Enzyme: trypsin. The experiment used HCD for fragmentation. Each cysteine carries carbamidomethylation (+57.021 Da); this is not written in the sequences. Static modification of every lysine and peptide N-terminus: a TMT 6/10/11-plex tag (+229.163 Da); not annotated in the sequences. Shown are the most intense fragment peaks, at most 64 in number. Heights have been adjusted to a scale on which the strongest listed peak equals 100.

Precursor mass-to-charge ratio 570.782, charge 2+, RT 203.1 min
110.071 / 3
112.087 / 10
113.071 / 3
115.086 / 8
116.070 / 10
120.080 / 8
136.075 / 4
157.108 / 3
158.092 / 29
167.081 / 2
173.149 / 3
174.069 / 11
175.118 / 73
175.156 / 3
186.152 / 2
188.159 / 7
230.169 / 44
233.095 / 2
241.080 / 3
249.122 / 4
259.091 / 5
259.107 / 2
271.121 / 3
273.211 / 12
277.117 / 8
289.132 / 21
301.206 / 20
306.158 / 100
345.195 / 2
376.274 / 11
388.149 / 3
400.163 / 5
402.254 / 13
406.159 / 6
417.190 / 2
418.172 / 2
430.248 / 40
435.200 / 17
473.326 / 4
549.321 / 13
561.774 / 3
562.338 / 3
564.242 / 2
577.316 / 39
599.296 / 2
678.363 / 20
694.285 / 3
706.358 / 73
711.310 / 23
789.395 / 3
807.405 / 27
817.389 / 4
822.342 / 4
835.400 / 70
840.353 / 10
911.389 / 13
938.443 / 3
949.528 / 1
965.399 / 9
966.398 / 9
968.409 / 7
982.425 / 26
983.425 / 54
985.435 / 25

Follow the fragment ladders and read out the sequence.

The uncharged mass of the precursor at m/z 570.782 (2+) is 1139.549 Da.

y ions, from the C-terminus, starting at water plus a proton (19.018):
y1 175.118: +156.100 = R
y2 306.158: +131.040 = M
y3 435.200: +129.042 = E
y4 564.242: +129.042 = E
y5 711.310: +147.068 = F
y6 840.353: +129.043 = E
Final y -> MH+: 300.20 = A with the terminal +229.16

b series | from N-terminus | start H+ (1.007):
b1 301.206: +300.199 = A with the terminal +229.16
b2 430.248: +129.042 = E
b3 577.316: +147.068 = F
b4 706.358: +129.042 = E
b5 835.400: +129.042 = E
MH+ minus water minus the last b ion: 287.15 = a mass that would fit M + R, or T + W

The matched peptide is AEFEEMR, calculated mass 1139.548 Da.

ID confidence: 99%
Peak identities:
ion	m/z
Imm-R-NH3	112.087
Imm-F	120.080
y1-H2O+	157.108
y1-NH3+	158.092
y1+	175.118
whole tag	230.169
EE-H2O internal	241.080
EF-CO internal	249.122
EE internal	259.091
EF-H2O internal	259.107
a1+	273.211
EF internal	277.117
y2-NH3+	289.132
b1+	301.206
y2+	306.158
EFE-H2O internal	388.149
a2+	402.254
EFE internal	406.159
y3-H2O+	417.190
y3-NH3+	418.172
b2+	430.248
y3+	435.200
a3+	549.321
precursor-H2O++	561.774
y4+	564.242
b3+	577.316
a4+	678.363
y5-NH3+	694.285
b4+	706.358
y5+	711.310
a5+	807.405
b5-H2O+	817.389
y6-H2O+	822.342
b5+	835.400
y6+	840.353